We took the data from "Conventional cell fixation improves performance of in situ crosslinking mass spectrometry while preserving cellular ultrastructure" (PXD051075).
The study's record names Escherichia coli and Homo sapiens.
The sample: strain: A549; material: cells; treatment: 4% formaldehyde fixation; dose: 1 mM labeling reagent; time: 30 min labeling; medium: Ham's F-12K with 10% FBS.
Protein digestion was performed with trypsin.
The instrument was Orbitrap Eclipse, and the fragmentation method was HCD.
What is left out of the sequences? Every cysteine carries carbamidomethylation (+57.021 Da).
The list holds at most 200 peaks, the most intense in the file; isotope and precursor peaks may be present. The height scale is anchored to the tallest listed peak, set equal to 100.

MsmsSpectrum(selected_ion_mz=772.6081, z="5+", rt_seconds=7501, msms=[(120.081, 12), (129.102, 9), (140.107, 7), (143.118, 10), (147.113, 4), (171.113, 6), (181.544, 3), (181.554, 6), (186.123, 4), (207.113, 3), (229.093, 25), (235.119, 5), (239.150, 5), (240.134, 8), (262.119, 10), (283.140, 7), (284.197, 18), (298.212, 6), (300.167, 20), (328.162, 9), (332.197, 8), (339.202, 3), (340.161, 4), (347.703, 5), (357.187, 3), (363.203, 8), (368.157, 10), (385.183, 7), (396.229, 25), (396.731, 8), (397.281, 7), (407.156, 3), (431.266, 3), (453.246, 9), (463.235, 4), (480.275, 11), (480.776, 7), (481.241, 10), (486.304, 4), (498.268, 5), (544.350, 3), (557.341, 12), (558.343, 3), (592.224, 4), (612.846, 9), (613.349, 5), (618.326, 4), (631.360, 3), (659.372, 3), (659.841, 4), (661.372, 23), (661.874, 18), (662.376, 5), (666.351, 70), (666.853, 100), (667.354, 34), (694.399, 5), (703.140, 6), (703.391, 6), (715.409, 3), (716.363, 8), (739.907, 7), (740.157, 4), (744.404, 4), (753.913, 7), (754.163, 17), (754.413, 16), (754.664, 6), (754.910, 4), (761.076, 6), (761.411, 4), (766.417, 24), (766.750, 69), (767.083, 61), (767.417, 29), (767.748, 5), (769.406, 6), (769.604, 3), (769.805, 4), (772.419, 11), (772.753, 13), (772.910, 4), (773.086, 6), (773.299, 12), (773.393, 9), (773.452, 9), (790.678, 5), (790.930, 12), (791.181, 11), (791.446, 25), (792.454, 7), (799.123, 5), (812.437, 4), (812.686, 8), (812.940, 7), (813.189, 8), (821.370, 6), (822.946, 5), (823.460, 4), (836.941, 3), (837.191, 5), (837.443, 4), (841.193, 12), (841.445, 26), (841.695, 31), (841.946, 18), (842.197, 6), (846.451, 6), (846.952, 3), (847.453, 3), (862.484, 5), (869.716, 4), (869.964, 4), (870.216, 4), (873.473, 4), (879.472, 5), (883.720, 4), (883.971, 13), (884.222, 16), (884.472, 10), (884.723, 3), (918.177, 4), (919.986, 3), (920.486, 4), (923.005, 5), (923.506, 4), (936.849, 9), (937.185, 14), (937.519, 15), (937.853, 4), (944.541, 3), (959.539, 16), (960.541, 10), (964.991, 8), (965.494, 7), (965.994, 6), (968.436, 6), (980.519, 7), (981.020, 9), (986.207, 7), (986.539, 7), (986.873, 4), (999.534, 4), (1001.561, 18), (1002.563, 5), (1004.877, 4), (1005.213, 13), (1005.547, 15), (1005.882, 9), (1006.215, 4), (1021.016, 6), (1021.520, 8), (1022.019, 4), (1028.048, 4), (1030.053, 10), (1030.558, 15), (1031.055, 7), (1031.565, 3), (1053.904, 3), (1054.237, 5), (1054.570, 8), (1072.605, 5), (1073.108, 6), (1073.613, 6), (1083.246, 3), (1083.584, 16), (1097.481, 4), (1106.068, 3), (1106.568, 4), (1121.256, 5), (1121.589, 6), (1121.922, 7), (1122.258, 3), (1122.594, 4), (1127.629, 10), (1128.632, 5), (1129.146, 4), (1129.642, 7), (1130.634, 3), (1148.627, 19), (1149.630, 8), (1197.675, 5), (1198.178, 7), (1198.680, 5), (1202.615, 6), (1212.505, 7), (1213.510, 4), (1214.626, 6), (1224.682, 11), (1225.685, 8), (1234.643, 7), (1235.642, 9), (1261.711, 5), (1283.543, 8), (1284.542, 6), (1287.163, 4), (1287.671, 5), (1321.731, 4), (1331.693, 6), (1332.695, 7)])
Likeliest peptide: GGNVGINSFGFGGSN[+0.9840]VHIILRPNTQPPPAPAPHATLPR, unlikely, 15%; else GGNVGIN[+0.9840]SFGFGGSNVHIILRPNTQPPPAPAPHATLPR, unlikely, 15%; else GGNVGINSFGFGGSNVHIILRPN[+0.9840]TQPPPAPAPHATLPR, unlikely, 5%
Same sequence; the site is what is uncertain.
Precursor neutral mass: 3858.004 Da
Peak assignments (first sequence): imm F = 120.08, b3 = 229.09, int APA = 240.13, int GFG = 262.12, a4 = 300.17, b4 = 328.16, y6++ = 347.70, a5 = 357.19, int PPPA = 363.20, b5-NH3 = 368.16, b5 = 385.18, y7++ = 396.23, y7++ 13C = 396.73, y9++ = 480.28, y9++ 13C = 480.78, b6-NH3 = 481.24, y4 = 486.30, b6 = 498.27, y5 = 557.34, y5 13C = 558.34, y12++ = 612.85, y12++ 13C = 613.35, y13++ = 661.37, y13++ 13C = 661.87, y13++ 13C2 = 662.38, y6 = 694.40, y20+++ = 715.41, y7 = 791.45, y7 13C = 792.45, y8 = 862.48, y26+++ = 918.18, y9 = 959.54, y9 13C = 960.54, y28+++ = 986.21, y28+++ 13C = 986.54, y28+++ 13C2 = 986.87, y29+++ = 1005.21, y29+++ 13C = 1005.55, y29+++ 13C2 = 1005.88, y29+++ 13C3 = 1006.22, y20++ = 1072.61, y20++ 13C = 1073.11, y20++ 13C2 = 1073.61, y31+++ = 1083.25, y32+++ = 1121.26, y32+++ 13C = 1121.59, y32+++ 13C2 = 1121.92, y32+++ 13C3 = 1122.26, y11 = 1127.63, y11 13C = 1128.63, y11 13C2 = 1129.64, y22++ = 1197.68, y22++ 13C = 1198.18, y22++ 13C2 = 1198.68, y12 = 1224.68, y12 13C = 1225.69, y13 = 1321.73